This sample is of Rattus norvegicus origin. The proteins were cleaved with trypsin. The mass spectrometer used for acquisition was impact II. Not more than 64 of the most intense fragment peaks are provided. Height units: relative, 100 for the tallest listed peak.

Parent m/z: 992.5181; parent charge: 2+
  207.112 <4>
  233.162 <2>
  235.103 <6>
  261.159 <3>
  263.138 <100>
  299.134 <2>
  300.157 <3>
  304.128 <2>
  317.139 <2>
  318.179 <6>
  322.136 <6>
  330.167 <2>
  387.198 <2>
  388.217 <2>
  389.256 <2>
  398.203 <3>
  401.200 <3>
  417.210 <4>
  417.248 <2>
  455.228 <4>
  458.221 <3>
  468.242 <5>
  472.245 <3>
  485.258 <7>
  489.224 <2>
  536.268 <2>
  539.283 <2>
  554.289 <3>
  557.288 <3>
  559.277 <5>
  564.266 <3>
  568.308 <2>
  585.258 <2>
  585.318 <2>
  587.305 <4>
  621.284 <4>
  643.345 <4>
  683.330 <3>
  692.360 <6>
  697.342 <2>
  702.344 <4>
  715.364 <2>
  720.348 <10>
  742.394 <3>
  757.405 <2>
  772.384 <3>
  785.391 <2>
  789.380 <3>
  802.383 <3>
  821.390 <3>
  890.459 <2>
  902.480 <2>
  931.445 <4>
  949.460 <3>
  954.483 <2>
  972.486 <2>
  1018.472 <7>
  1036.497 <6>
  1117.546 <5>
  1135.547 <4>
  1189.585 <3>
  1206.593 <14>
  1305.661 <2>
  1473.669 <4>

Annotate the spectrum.
263.138 -> y2 +PF; 235.103 -> b2 +YA; 322.136 -> b3 +S; 564.266 -> b5 +LE; 621.284 -> b6 +G; 720.348 -> b7 +V; 821.390 -> b8 +T; 949.460 -> b9 +Q; 1036.497 -> b10 +S; 1135.547 -> b11 +V; 1206.593 -> b12 +A; 1305.661 -> b13 +V; 304.128 -> b3-H2O; 417.210 -> b4-H2O; 702.344 -> b7-H2O; 931.445 -> b9-H2O; 1018.472 -> b10-H2O; 1117.546 -> b11-H2O; 1189.585 -> b12-NH3; 207.112 -> a2; 536.268 -> a5; 692.360 -> a7; 233.162 -> internal FL-CO; 261.159 -> internal FL; 318.179 -> internal AVF; 401.200 -> internal ASLE; 417.248 -> internal VAVF

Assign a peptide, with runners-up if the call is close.
1. YASLEGVTQSVAVFLGVPF | 0.99

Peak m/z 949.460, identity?
Assignment for m/z 949.460: b9, i.e. the first 9 residues (YASLEGVTQ), charge 1+.

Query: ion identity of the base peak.
The ion observed at m/z 263.138 is y2. It represents the last 2 residues (PF), charge 1+.

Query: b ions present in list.
b2, b3, b5, b6, b7, b8, b9, b10, b11, b12 and b13.